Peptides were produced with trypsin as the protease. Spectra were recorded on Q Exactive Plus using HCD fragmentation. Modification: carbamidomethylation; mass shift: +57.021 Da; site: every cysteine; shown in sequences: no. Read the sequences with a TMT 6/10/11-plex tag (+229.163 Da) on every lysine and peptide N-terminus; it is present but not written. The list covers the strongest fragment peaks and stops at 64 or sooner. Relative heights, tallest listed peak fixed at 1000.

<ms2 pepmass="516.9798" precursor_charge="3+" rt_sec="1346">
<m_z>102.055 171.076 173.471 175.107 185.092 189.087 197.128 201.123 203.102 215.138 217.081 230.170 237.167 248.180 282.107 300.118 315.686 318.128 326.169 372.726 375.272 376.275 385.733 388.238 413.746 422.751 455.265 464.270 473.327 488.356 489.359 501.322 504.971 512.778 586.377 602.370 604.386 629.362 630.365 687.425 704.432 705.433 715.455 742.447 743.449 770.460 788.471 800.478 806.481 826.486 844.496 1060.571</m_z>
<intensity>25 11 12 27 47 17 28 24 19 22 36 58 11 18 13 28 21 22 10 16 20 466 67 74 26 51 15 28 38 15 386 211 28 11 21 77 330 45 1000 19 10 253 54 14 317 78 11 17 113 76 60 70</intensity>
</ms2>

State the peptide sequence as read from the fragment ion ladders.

The precursor ion (m/z 516.9798, charge 3+) has a neutral mass of 1547.918 Da.

The y series goes from the C-terminus, and its starting value is water plus a proton (19.018):
y1 376.275: +357.257 = K(+229.16)
y2 489.359: +113.084 = L/I
y3 604.386: +115.027 = D
y4 705.433: +101.047 = T
y5 806.481: +101.048 = T
MH+ minus the last y ion: 742.44 = residues not identified by this step

The b series goes from the N-terminus, and its starting value is a proton (1.007):
b2 388.238: +387.231 = a gap that could be A + S, or G + T, after taking off the terminal +229.16
b3 501.322: +113.084 = L/I
b4 630.365: +129.043 = E
b5 743.449: +113.084 = L/I
b6 844.496: +101.047 = T
b8 1060.571: +216.075 = a gap that could be D + T, or E + S
(MH+ - H2O) less the final b ion: 470.34 = a gap that could be K(+229.16) + L/I

From these steps alone: [387.231]LELTTDLK. L stands for leucine or isoleucine, which have the same mass.

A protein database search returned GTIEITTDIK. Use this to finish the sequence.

- (tmt)-GT: calculated 387.232, observed 387.231
The peptide's calculated mass is 1547.918 Da.

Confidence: very strong, 99%
Labelled peaks: 376.275 = y1 +K, 489.359 = y2 +I, 604.386 = y3 +D, 705.433 = y4 +T, 806.481 = y5 +T, 388.238 = b2 +GT, 501.322 = b3 +I, 630.365 = b4 +E, 743.449 = b5 +I, 844.496 = b6 +T, 1060.571 = b8 +TD, 586.377 = y3-H2O, 687.425 = y4-H2O, 788.471 = y5-H2O, 826.486 = b6-H2O, 473.327 = a3, 602.370 = a4, 715.455 = a5, 175.107 = int. TT-CO, 185.092 = int. TT-H2O, 189.087 = int. TD-CO, 197.128 = int. TI-H2O, 203.102 = int. TT, 215.138 = int. TI, 217.081 = int. TD, 300.118 = int. TTD-H2O, 318.128 = int. TTD, 102.055 = imm. E, 230.170 = tag ion